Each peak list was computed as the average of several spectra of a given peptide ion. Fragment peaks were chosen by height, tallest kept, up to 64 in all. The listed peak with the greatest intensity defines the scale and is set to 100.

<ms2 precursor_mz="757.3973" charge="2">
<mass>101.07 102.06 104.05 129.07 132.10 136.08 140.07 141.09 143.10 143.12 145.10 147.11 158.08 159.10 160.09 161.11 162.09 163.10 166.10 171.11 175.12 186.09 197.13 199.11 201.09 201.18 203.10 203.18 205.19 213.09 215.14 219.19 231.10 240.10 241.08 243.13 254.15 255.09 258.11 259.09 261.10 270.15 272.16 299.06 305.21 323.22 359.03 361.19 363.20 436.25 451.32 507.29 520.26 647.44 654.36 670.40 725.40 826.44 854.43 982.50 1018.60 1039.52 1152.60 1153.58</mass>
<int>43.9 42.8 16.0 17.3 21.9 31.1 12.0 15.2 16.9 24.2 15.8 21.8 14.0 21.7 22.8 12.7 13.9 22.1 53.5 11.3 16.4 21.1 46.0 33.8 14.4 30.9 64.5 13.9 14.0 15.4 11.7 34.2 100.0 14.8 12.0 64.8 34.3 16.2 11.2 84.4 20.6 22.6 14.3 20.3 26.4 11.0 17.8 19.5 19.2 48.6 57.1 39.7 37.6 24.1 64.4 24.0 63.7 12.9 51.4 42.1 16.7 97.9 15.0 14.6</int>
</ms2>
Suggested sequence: (itraq8)-MAFAEQGITEL, probability 99%
Elemental formula: C60[13C]7H108N15[15N]O21S; Theoretical neutral mass: 1512.7801 Da; Cleavages seen: 9 of 10; Taxon: Escherichia coli; Order not shown by the fragments: T9-E10
Peak labels: 1039.52 = b7 | 243.13 = y2-H2O | 654.36 = b3 | 725.40 = b4 | 854.43 = b5 | 436.25 = b1 | 101.07 = Imm-Q | 102.06 = Imm-E | 982.50 = b6 | 507.29 = b2 | 254.15 = internal GIT-H2O | 305.21 = whole tag | 132.10 = y1 | 104.05 = Imm-M | 1152.60 = b8 | 272.16 = internal GIT | 826.44 = a5

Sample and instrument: Origin (species): Escherichia coli. MS2 fragmentation method: HCD.